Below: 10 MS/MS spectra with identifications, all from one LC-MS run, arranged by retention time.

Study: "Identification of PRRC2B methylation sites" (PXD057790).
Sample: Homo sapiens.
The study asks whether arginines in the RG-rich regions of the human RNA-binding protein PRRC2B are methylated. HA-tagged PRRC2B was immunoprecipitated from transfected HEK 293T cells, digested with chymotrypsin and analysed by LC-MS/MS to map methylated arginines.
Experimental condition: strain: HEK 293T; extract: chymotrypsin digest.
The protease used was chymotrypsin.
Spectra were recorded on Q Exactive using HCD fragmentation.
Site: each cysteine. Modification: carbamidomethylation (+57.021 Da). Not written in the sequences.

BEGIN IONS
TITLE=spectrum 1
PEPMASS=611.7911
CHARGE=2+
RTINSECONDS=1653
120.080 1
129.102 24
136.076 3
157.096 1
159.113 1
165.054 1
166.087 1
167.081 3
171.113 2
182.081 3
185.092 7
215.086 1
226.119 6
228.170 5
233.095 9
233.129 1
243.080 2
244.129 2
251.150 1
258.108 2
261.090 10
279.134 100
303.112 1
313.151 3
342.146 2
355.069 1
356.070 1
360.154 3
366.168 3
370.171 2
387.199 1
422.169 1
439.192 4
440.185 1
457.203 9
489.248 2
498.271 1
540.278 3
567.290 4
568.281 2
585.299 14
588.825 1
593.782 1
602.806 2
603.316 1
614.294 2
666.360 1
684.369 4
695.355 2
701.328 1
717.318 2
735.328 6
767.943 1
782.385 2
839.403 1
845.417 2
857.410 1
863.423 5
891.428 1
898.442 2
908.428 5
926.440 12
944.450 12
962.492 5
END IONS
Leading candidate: EMVKPQSGSPY [0.99]
Annotated peaks:
- y1+, 182.081
- y2+, 279.134
- y3+, 366.168
- y7+, 735.328
- y8+, 863.423
- y9+, 962.492
- b2+, 261.090
- b3+, 360.154
- b5+, 585.299
- b8+, 857.410
- b9+, 944.450
- y7-H2O+, 717.318
- y8-H2O+, 845.417
- b2-H2O+, 243.080
- b3-H2O+, 342.146
- b5-H2O+, 567.290
- b5-NH3+, 568.281
- b6-H2O+, 695.355
- b7-H2O+, 782.385
- b8-H2O+, 839.403
- b9-H2O+, 926.440
- a2+, 233.095
- internal SP-CO, 157.096
- internal SP-H2O, 167.081
- internal SP, 185.092
- internal PQ, 226.119
- internal VK, 228.170
- internal PQS, 313.151
- internal PQSG, 370.171
- internal PQSGS, 457.203
- immonium Y, 136.076

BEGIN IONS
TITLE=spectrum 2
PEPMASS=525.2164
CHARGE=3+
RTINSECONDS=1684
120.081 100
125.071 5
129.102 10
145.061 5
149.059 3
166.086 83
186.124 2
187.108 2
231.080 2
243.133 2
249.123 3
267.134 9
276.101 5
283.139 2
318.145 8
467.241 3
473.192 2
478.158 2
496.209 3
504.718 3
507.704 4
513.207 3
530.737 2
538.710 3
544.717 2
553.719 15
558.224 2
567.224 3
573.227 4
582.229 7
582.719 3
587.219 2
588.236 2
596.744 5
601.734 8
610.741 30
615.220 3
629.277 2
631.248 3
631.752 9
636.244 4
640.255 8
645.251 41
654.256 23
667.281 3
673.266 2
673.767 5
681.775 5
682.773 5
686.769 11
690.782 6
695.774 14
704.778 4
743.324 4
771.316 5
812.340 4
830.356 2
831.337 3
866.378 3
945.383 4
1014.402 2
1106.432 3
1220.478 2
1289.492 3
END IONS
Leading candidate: SGMSDHRYGDGGSTF [0.99]
Annotated peaks:
- y1+, 166.086
- y2+, 267.134
- y7+, 640.255
- b2+, 145.061
- b3+, 276.101
- b5+, 478.158
- b6+, 615.220
- b7+, 771.316
- b9++, 496.209
- b10+, 1106.432
- b10++, 553.719
- b11++, 582.229
- b12+, 1220.478
- b12++, 610.741
- b13++, 654.256
- b14++, 704.778
- y2-H2O+, 249.123
- b10-H2O++, 544.717
- b11-H2O++, 573.227
- b12-H2O++, 601.734
- b13-H2O+, 1289.492
- b13-H2O++, 645.251
- b14-H2O++, 695.774
- a7+, 743.324
- immonium F, 120.081

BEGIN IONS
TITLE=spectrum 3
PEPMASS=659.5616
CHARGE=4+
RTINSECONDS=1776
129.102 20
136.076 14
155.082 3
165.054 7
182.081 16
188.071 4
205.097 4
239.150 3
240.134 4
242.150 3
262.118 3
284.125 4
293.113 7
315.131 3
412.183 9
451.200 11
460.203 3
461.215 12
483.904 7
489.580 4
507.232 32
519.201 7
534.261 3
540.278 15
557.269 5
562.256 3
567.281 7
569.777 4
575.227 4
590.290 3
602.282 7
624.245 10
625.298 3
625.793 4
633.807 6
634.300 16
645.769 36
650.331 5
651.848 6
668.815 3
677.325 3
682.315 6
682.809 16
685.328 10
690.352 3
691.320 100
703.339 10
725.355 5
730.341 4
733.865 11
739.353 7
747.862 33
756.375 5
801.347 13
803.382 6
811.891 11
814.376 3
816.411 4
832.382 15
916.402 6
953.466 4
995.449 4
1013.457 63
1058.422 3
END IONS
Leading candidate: DSKEDKIHNAENIQPGEQKYEY [0.99]
Annotated peaks:
- y1+, 182.081
- y4+, 602.282
- y5+, 730.341
- y7+, 916.402
- y8+, 1013.457
- y8++, 507.232
- b4+, 460.203
- b5+, 575.227
- b7+, 816.411
- b8+, 953.466
- b9++, 534.261
- b10++, 569.777
- b11++, 634.300
- b12++, 691.320
- b12+++, 461.215
- b13++, 747.862
- b14++, 811.891
- y2-H2O+, 293.113
- y8-H2O+, 995.449
- y9-H2O++, 562.256
- b11-H2O++, 625.298
- b12-H2O++, 682.315
- b12-NH3++, 682.809
- b13-NH3++, 739.353
- b14-NH3++, 803.382
- internal PG, 155.082
- internal IQ, 242.150
- internal PGE, 284.125
- internal NAE, 315.131
- internal QPGE, 412.183
- internal PGEQK, 540.278
- internal PGEQKY, 703.339
- immonium Y, 136.076

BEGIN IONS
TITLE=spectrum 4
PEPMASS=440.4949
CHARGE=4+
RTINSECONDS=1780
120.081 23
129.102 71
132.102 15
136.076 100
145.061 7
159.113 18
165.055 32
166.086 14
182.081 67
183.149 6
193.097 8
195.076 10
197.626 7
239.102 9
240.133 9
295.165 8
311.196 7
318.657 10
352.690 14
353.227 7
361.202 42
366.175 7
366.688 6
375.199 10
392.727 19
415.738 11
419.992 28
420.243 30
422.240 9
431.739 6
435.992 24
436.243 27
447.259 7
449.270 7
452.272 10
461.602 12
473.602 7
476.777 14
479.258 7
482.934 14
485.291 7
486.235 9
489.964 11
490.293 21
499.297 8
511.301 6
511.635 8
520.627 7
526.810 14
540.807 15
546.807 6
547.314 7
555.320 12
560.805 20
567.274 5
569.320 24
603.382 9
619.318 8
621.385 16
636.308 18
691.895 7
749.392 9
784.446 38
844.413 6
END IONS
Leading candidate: EM(+15.99)KVTEKIPVRHLY [0.90]
Annotated peaks:
- y1+, 182.081
- y2+, 295.165
- y6+, 784.446
- y6++, 392.727
- y7++, 449.270
- y9-NH3++, 569.320
- b4-H2O+, 486.235
- b8-H2O++, 479.258
- precursor-H2O++++, 435.992
- precursor-NH3++++, 436.243
- internal PVR, 353.227
- immonium Y, 136.076

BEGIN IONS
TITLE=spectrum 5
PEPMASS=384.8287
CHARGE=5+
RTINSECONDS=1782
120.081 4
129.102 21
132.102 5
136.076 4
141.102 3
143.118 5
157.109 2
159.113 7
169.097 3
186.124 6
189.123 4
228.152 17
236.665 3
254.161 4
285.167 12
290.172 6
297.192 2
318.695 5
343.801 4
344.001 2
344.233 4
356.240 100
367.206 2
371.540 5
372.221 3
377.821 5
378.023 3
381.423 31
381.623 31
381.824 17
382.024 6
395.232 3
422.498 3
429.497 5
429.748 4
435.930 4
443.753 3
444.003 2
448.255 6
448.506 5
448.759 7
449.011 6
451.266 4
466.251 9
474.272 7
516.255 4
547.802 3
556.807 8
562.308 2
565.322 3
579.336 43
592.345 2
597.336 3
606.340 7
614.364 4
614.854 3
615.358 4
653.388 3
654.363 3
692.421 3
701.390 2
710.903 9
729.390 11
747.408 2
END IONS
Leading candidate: KGKSVDAIRSSVIPRHGL [0.90]
Annotated peaks:
- y1+, 132.102
- y2+, 189.123
- y5+, 579.336
- y5++, 290.172
- y6+, 692.421
- y12++, 653.388
- y12+++, 435.930
- y13++, 710.903
- y13+++, 474.272
- b2+, 186.124
- b11++, 565.322
- b12++, 614.854
- y5-NH3+, 562.308
- b2-NH3+, 169.097
- b3-NH3+, 297.192
- b6-H2O+, 597.336
- b11-NH3++, 556.807
- b12-NH3++, 606.340
- precursor-NH3^5, 381.423
- internal GKSV, 372.221
- precursor-NH3^5 isotope, 381.623
- precursor-NH3^5 2nd isotope, 381.824
- precursor-NH3^5 3rd isotope, 382.024
- b12++ isotope, 615.358

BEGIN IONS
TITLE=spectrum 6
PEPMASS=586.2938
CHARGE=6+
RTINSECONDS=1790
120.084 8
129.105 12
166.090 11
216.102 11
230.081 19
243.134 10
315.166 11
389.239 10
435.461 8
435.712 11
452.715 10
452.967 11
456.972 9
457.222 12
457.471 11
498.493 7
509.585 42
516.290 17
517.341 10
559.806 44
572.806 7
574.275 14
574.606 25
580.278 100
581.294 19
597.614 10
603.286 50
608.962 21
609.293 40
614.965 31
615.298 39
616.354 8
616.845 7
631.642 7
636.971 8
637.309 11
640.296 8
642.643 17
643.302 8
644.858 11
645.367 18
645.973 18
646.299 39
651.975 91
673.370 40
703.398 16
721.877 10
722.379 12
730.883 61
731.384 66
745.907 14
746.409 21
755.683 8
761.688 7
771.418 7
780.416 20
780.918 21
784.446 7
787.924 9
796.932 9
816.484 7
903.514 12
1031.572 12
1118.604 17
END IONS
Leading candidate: SERRERREGPGSEPDSQVDGGLSGASLGEKKEL [0.90]
Annotated peaks:
- y3+, 389.239
- y6+, 703.398
- y7+, 816.484
- y8+, 903.514
- y10+, 1031.572
- y10++, 516.290
- y11+, 1118.604
- y11++, 559.806
- y12++, 616.354
- y13++, 644.858
- y14++, 673.370
- y15++, 730.883
- y16++, 780.416
- b13+++, 509.585
- b15+++, 580.278
- b16+++, 609.293
- b17+++, 651.975
- y2-H2O+, 243.134
- y15-H2O++, 721.877
- y16-H2O++, 771.418
- internal SQV, 315.166
- y15-H2O++ isotope, 722.379
- y15++ isotope, 731.384
- y16++ isotope, 780.918

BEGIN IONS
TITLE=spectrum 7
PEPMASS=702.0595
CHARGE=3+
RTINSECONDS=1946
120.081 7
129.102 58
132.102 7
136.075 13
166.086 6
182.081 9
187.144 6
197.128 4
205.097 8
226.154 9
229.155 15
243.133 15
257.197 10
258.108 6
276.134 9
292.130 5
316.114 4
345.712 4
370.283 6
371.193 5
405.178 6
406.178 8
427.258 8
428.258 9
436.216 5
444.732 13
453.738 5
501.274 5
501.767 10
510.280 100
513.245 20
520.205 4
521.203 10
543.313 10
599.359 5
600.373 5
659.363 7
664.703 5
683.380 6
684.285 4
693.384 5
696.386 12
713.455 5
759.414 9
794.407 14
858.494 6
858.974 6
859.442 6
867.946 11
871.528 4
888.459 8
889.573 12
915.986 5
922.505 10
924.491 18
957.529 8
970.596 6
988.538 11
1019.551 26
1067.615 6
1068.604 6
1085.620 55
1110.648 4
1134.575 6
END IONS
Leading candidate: KKLTELGTVDPKNKYQEL [0.99]
Annotated peaks:
- y1+, 132.102
- y6+, 794.407
- y7+, 922.505
- y8+, 1019.551
- y8++, 510.280
- y9+, 1134.575
- y15++, 867.946
- y16++, 924.491
- y17++, 988.538
- y17+++, 659.363
- b2+, 257.197
- b2++, 129.102
- b3+, 370.283
- b5+, 600.373
- b6+, 713.455
- b8+, 871.528
- b9+, 970.596
- b10+, 1085.620
- b10++, 543.313
- b15++, 858.494
- y2-H2O+, 243.133
- y3-H2O+, 371.193
- y8-H2O++, 501.274
- y8-NH3++, 501.767
- y15-NH3++, 859.442
- y16-NH3++, 915.986
- b8-H2O++, 427.258
- b10-H2O+, 1067.615
- b10-NH3+, 1068.604
- precursor-NH3+++, 696.386
- internal PK, 226.154
- internal QE, 258.108
- internal YQ, 292.130
- internal PKNKYQ, 759.414
- immonium Y, 136.075

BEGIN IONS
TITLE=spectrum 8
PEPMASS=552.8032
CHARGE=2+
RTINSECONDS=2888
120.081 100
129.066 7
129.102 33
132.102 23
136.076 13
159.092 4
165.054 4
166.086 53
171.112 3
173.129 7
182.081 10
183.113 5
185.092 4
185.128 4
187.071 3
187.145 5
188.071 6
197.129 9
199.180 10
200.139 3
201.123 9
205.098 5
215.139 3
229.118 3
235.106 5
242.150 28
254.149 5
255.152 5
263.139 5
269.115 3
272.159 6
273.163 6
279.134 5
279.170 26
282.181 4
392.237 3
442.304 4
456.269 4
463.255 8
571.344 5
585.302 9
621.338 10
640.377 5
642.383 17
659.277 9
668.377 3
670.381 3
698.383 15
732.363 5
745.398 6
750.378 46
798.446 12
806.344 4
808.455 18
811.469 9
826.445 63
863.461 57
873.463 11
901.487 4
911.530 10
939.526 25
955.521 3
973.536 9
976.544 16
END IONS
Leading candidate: GALLERGELF [0.90]
Annotated peaks:
- y1+, 166.086
- y2+, 279.170
- y5+, 621.338
- y6+, 750.378
- y7+, 863.461
- y8+, 976.544
- b2+, 129.066
- b3+, 242.150
- b6+, 640.377
- b8+, 826.445
- b9+, 939.526
- y6-H2O+, 732.363
- a8+, 798.446
- a9+, 911.530
- internal AL, 185.128
- internal GE, 187.071
- immonium F, 120.081

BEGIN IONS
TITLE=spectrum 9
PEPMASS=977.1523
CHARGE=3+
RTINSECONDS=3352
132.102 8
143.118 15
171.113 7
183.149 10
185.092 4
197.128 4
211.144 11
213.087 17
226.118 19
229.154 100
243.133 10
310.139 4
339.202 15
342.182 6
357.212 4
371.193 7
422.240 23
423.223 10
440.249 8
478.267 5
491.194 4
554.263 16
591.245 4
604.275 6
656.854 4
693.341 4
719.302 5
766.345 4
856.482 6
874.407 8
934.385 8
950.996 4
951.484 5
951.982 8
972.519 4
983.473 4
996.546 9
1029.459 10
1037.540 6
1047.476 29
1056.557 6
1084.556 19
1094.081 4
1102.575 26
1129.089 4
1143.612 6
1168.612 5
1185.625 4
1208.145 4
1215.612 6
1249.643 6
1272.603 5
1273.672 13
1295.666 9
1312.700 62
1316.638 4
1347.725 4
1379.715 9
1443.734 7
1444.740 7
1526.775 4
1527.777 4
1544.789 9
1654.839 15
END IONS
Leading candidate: GASQM(+15.99)LDSQLPQLTMPLPRYGSGQQPL [0.99]
Annotated peaks:
- y1+, 132.102
- y2+, 229.154
- y3+, 357.212
- y12+, 1312.700
- y12++, 656.854
- y13+, 1443.734
- y14+, 1544.789
- b5+, 491.194
- b6+, 604.275
- b7+, 719.302
- b9+, 934.385
- b10+, 1047.476
- y2-H2O+, 211.144
- y3-H2O+, 339.202
- y10-H2O+, 1084.556
- y12-NH3+, 1295.666
- y14-H2O+, 1526.775
- b10-CH4SO+, 983.473
- b10-H2O+, 1029.459
- internal PQ, 226.118
- internal MPL, 342.182
- internal PQLT, 440.249
- y13+ isotope, 1444.740
- y14-H2O+ isotope, 1527.777

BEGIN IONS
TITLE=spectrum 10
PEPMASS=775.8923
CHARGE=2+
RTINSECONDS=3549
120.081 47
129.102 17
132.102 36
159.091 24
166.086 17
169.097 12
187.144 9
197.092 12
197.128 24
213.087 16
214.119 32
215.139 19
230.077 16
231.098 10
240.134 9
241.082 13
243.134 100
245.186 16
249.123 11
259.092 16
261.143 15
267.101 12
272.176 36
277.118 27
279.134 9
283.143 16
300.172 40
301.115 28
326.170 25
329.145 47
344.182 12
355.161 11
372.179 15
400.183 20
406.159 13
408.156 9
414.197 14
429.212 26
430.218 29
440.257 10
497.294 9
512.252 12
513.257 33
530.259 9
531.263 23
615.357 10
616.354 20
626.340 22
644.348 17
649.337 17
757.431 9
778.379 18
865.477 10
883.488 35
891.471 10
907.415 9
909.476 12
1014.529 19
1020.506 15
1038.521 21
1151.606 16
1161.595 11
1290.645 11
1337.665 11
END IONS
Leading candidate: VNDALEKLMFEEL [0.99]
Annotated peaks:
- y1+, 132.102
- y2+, 261.143
- y7+, 909.476
- y8+, 1038.521
- y9+, 1151.606
- y11+, 1337.665
- b2+, 214.119
- b3+, 329.145
- b4+, 400.183
- b8+, 883.488
- b9+, 1014.529
- b10+, 1161.595
- b11+, 1290.645
- y2-H2O+, 243.134
- y3-H2O+, 372.179
- y7-H2O+, 891.471
- y8-H2O+, 1020.506
- b2-NH3+, 197.092
- b8-H2O+, 865.477
- internal ND, 230.077
- internal EE-CO, 231.098
- internal EE-H2O, 241.082
- internal FE-CO, 249.123
- internal EE, 259.092
- internal FE, 277.118
- internal NDA, 301.115
- internal FEE, 406.159
- internal MFE, 408.156
- internal NDAL, 414.197
- immonium F, 120.081